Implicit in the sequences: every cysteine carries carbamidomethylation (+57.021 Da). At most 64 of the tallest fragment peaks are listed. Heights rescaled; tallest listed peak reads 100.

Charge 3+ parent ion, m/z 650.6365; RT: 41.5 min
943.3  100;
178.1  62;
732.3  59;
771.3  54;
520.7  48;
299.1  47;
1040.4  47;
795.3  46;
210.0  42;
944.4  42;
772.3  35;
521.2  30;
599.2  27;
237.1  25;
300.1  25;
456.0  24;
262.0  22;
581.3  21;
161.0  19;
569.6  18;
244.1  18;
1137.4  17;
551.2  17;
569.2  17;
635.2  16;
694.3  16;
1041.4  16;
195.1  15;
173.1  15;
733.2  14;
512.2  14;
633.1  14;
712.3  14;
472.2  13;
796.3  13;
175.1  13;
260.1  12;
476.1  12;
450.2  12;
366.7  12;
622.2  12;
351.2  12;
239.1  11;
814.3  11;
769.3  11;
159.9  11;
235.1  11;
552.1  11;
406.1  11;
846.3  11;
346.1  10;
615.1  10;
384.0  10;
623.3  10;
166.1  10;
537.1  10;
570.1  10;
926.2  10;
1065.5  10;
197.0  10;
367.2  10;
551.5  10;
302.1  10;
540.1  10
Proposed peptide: HTCISITPPPNPCENGR, probability 99%
Precursor mass error: -0.4 ppm; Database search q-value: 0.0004; Measured neutral mass: 1948.888 Da
Peak annotations: {"y1": 175.1, "b2": 239.1, "y3": 346.1, "y6^2": 366.7, "b8^2": 456.0, "y8^2": 472.2, "b4": 512.2, "y9^2": 520.7, "y10^2": 569.2, "b5-H2O": 581.3, "b5": 599.2, "y5": 635.2, "b6-H2O": 694.3, "b6": 712.3, "y6": 732.3, "y6 iso1": 733.2, "b7-H2O": 795.3, "b7-H2O iso1": 796.3, "y7": 846.3, "y8": 943.3, "y8 iso1": 944.4, "y9": 1040.4, "y9 iso1": 1041.4, "y10": 1137.4}

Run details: Protease used: trypsin. Method used for fragmentation: HCD. Expect fragment mass errors of up to 0.5 m/z.